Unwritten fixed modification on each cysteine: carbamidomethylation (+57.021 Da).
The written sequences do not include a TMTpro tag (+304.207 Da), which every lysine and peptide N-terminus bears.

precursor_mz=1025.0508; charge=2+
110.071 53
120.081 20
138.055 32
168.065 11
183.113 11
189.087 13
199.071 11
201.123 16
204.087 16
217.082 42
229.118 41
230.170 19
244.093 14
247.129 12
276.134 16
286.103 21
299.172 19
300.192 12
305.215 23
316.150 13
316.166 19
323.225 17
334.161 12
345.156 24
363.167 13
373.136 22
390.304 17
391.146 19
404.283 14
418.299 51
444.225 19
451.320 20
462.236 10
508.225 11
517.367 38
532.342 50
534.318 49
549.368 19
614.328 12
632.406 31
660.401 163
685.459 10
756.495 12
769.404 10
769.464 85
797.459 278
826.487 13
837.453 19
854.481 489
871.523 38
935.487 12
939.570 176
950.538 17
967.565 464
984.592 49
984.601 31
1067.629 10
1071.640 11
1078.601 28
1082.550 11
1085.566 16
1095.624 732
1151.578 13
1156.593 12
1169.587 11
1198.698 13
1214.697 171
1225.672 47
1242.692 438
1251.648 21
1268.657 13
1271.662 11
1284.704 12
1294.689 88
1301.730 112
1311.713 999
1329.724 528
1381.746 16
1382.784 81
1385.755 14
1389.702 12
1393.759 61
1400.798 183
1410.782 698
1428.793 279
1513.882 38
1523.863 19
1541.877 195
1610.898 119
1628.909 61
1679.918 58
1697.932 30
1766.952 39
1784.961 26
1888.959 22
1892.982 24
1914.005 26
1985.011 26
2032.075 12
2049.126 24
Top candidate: LNQHGIQFSVISSSEV (prob. 99%)
Modified residues: only the fixed ones
Elemental formula: C84[13C]7H146N22[15N]2O29
Calculated mass: 2048.0863 Da
Mass error: +0.4 ppm
Explained intensity: 86%
Bonds covered: 14 of 15
Protein match: Saccharopine dehydrogenase-like oxidoreductase (Sccpdh, Q6AY30)
Residues: 414-429
Order not shown by the fragments: E15-V16
Ion assignments: 110.071 (imm. H); 120.081 (imm. F); 183.113 (internal-IS-H2O); 189.087 (internal-SE-CO); 199.071 (internal-SE-H2O); 201.123 (internal-IS); 217.082 (internal-SE); 229.118 (y2-H2O+); 247.129 (y2+); 276.134 (internal-QF); 299.172 (internal-GIQ); 300.192 (internal-SVI); 305.215 (whole tag); 316.150 (y3-H2O+); 334.161 (y3+); 345.156 (internal-QFS-H2O); 363.167 (internal-QFS); 390.304 (a1+); 391.146 (internal-SSSE); 418.299 (b1+); 462.236 (internal-QFSV); 508.225 (y5+); 532.342 (b2+); 632.406 (a3+); 660.401 (b3+); 769.464 (a4+); 797.459 (b4+); 826.487 (a5+); 837.453 (b5-NH3+); 854.481 (b5+); 939.570 (a6+); 950.538 (b6-NH3+); 967.565 (b6+); 1067.629 (a7+); 1078.601 (b7-NH3+); 1095.624 (b7+); 1214.697 (a8+); 1225.672 (b8-NH3+); 1242.692 (b8+); 1301.730 (a9+); 1311.713 (b9-H2O+); 1329.724 (b9+); 1389.702 (y13+); 1400.798 (a10+); 1410.782 (b10-H2O+); 1428.793 (b10+); 1513.882 (a11+); 1523.863 (b11-H2O+); 1541.877 (b11+); 1610.898 (b12-H2O+); 1628.909 (b12+); 1697.932 (b13-H2O+); 1784.961 (b14-H2O+); 1914.005 (b15-H2O+)

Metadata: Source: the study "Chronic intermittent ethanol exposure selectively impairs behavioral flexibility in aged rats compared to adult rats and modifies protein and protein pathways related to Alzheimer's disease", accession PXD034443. Organism(s): Rattus norvegicus. Proteins were proteolysed with trypsin. The spectra were recorded on Q Exactive HF.